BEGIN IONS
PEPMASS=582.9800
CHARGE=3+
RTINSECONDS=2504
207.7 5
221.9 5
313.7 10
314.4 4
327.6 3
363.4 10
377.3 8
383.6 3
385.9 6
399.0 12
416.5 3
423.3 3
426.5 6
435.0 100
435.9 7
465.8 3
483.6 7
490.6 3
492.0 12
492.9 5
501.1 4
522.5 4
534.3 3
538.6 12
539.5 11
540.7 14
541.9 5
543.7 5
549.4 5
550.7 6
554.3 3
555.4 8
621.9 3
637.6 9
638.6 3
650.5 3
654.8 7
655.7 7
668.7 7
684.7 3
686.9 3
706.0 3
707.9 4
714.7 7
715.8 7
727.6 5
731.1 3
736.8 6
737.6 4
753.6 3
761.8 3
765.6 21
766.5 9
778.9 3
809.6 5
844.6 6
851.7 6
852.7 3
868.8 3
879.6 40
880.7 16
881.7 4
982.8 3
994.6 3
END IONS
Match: RREIVVDNPTQYTR (confidence 99%)
Molecular formula: C74H123N25O24
Matched intensity: 54%
Bonds covered: 5 of 13
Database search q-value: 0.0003
Organism: Haloferax volcanii
Measured neutral mass: 1745.918 Da
Stretches of unproven order: R1-I4, T10-R14
Fragment assignments:
mz,ion
377.3,b6++
435.0,b7++
492.0,b8++
538.6,y9-H2O++ or b4-NH3+
540.7,b9++
549.4,y4-H2O+
555.4,b4+
637.6,b5-NH3+
638.6,b5-NH3+ iso1
650.5,y5-H2O+
753.6,b6+
765.6,y6+
766.5,y6+ iso1
868.8,b7+
879.6,y7+
880.7,y7+ iso1
982.8,b8+
994.6,y8+

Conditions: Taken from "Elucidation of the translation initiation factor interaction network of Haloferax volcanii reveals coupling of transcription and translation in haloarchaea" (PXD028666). The specimen is from Haloferax volcanii. Experimental condition: material: cytoplasmic extract, nickel affinity eluate; extract: His6-tag co-affinity isolation, tryptic digest. Digestion: trypsin. Peptides were fragmented with CID and the spectra were recorded on LTQ Orbitrap Velos. Fragments were measured at unit resolution, so match them within 0.5 m/z.